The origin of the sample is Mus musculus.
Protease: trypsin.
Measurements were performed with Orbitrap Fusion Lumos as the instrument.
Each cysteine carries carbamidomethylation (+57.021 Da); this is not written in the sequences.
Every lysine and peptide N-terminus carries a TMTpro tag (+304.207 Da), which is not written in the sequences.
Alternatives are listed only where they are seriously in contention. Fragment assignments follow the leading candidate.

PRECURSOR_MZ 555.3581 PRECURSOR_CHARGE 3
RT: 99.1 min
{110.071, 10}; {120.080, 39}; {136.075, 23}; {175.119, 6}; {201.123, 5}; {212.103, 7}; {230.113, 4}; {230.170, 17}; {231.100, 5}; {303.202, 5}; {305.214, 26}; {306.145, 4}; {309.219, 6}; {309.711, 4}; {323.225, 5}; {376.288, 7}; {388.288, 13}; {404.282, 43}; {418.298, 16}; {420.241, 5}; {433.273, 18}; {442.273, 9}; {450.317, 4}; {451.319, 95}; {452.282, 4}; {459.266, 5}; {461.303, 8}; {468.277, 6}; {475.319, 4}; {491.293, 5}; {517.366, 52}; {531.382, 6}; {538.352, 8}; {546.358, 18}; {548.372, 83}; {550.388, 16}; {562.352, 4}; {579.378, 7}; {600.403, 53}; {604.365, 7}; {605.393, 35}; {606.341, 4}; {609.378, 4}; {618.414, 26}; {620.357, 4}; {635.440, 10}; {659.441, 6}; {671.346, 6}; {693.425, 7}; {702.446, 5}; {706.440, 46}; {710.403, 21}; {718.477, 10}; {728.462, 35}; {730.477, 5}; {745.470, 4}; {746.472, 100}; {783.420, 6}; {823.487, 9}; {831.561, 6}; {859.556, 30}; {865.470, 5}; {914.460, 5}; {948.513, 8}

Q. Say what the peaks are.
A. 451.32 y1 +K, 548.37 y2 +P, 605.39 y3 +G, 303.20 y3++, 706.44 y4 +T, 404.28 b1 +V, 517.37 b2 +L, 618.41 b3 +T, 746.47 b4 +Q, 859.56 b5 +L, 600.40 b3-H2O, 728.46 b4-H2O, 376.29 a1, 718.48 a4, 831.56 a5, 201.12 VT internal, 212.10 TQ-H2O internal, 230.11 TQ internal, 305.21 tag ion

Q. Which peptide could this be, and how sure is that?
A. VLTQLVTGPK
How sure: 0.99

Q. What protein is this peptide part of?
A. Delta-sarcoglycan (Sgcd, P82347), residues 120 to 129 (not unique: other genes encoding it, 1).

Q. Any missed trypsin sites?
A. No missed sites.

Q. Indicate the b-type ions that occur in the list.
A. b1, b2, b3, b4 and b5.